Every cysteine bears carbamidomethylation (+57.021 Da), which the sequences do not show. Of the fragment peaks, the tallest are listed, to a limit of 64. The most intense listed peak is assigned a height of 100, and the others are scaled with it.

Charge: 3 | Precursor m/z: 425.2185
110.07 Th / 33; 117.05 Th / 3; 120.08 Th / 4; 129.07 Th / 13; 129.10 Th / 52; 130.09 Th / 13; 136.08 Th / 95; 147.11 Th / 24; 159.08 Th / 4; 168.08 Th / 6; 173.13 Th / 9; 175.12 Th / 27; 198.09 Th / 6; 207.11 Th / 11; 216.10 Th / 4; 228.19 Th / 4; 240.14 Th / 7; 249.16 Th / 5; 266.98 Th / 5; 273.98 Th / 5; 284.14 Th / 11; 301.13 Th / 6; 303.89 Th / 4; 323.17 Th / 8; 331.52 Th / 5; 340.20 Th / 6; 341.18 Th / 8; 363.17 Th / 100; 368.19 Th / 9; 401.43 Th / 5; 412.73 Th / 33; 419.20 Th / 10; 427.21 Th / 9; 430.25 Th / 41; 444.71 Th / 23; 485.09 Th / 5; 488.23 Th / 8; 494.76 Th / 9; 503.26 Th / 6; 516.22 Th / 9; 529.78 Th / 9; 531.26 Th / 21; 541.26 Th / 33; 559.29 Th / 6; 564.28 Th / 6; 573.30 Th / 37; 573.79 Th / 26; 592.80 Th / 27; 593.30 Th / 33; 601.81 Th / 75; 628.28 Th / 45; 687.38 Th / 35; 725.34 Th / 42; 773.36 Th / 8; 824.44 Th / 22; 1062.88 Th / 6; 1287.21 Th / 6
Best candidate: AGSAYHKEPWK, 99%
PTMs: none
Formula: C59H84N16O16
Theoretical neutral mass: 1272.6251 Da
Error: +6.7 ppm
Backbone bonds with an ion: 8 of 10
Order taken from the database: A4-Y5, P9-W10
Annotated peaks:
110.07	imm. H
129.07	b2
129.10	y1-H2O
130.09	y1-NH3
136.08	imm. Y
147.11	y1
159.08	internal SA
198.09	b3-H2O
207.11	y3-NH3++
216.10	b3
284.14	internal PW
301.13	internal YH
412.73	y6++
430.25	y3
529.78	y8++
559.29	y4
564.28	y9-H2O++
573.30	y9++
592.80	y10-H2O++
593.30	y10-NH3++
601.81	y10++
687.38	y5
824.44	y6

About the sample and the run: The specimen is from Homo sapiens. Fragmentation method: HCD.